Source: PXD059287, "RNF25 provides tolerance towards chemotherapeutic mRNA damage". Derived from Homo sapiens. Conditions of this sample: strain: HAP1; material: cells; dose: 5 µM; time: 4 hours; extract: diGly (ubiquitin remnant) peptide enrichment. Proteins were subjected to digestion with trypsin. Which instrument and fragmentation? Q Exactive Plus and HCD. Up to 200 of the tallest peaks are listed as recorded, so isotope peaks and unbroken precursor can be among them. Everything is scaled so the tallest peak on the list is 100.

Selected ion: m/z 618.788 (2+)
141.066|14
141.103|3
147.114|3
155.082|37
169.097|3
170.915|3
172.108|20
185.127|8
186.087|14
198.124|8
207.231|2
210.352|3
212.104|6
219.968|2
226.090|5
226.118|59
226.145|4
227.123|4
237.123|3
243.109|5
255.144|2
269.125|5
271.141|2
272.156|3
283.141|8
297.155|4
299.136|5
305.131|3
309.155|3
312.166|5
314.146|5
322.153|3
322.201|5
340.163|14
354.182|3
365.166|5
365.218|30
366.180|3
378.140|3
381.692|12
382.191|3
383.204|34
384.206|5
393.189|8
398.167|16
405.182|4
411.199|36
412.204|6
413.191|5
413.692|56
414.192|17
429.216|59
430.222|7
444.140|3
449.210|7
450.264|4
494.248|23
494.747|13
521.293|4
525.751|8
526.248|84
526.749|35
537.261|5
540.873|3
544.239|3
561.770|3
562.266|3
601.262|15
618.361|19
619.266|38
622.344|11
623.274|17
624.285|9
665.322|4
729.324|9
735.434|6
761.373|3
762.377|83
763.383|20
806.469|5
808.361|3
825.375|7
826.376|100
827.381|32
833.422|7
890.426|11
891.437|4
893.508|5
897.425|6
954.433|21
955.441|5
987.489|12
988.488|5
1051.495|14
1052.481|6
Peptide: GGAPGAPQGDPM(+15.99)R(+10.01)
Match confidence: confident
Modified residues: oxidation on M12 and a heavy SILAC label on R13
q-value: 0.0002
Protein: E3 ubiquitin-protein ligase RNF26 (RNF26, Q9BY78)
Protein positions: 304-316
Species: Homo sapiens
Residues whose order the peaks leave open: P11-M12
Labelled peaks:
| m/z | ion |
|---|---|
| 185.127 | y1 |
| 429.216 | y3 |
| 544.239 | y4 |
| 601.262 | y5 |
| 729.324 | y6 |
| 365.166 | y6++ |
| 826.376 | y7 |
| 413.692 | y7++ |
| 449.210 | y8++ |
| 954.433 | y9 |
| 1051.495 | y10 |
| 526.248 | y10++ |
| 561.770 | y11++ |
| 186.087 | b3 |
| 283.141 | b4 |
| 340.163 | b5 |
| 411.199 | b6 |
| 808.361 | b10 |
| 365.218 | y3-CH4SO |
| 665.322 | y6-CH4SO |
| 762.377 | y7-CH4SO |
| 381.692 | y7-CH4SO++ |
| 405.182 | y7-NH3++ |
| 987.489 | y10-CH4SO |
| 494.248 | y10-CH4SO++ |
| 322.153 | b5-H2O |
| 393.189 | b6-H2O |
| 255.144 | a4 |
| 312.166 | a5 |
| 383.204 | a6 |
| 141.103 | internal AP-CO |
| 155.082 | internal PG |
| 169.097 | internal AP |
| 198.124 | internal PQ-CO |
| 226.118 | internal PQ |
| 297.155 | internal APQ |
| 398.167 | internal PQGD |
| 227.123 | internal PQ M+1 |
| 382.191 | y7-CH4SO++ M+1 |
| 384.206 | a6 M+1 |
| 412.204 | b6 M+1 |
| 414.192 | y7++ M+1 |
| 430.222 | y3 M+1 |
| 494.747 | y10-CH4SO++ M+1 |
| 526.749 | y10++ M+1 |
| 562.266 | y11++ M+1 |
| 763.383 | y7-CH4SO M+1 |
| 827.381 | y7 M+1 |
| 955.441 | y9 M+1 |
| 988.488 | y10-CH4SO M+1 |